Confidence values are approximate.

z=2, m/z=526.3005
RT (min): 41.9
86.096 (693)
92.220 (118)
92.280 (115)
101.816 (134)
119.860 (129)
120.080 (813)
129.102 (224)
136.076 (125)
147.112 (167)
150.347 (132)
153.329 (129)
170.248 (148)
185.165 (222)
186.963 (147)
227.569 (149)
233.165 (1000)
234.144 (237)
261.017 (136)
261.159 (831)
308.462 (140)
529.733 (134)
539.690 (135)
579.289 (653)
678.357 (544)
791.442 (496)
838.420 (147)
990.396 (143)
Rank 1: LFLVGNFNK
Confidence in the match: 99%
Other possibilities: -
Mods: none
Chemical formula: C51H78N12O12
Calculated monoisotopic mass: 1050.5862 Da
Backbone bonds with an ion: 5 of 8
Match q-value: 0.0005
Marked peaks: y1 = 147.11; y5 = 579.29; y6 = 678.36; b2 = 261.16; b7 = 791.44; y1-18 = 129.10; a2 = 233.17; imm L/I = 86.10; imm F = 120.08

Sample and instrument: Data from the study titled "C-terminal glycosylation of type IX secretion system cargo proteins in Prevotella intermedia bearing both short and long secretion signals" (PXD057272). This one is from Prevotella intermedia ATCC 25611 = DSM 20706. Conditions of this sample: strain: ATCC 25611; medium: brain-heart infusion and tryptic soy broth with hemin, vitamin K and cysteine; time: 24 h growth. Proteins were digested with trypsin. The peptides were measured on Orbitrap Fusion Lumos.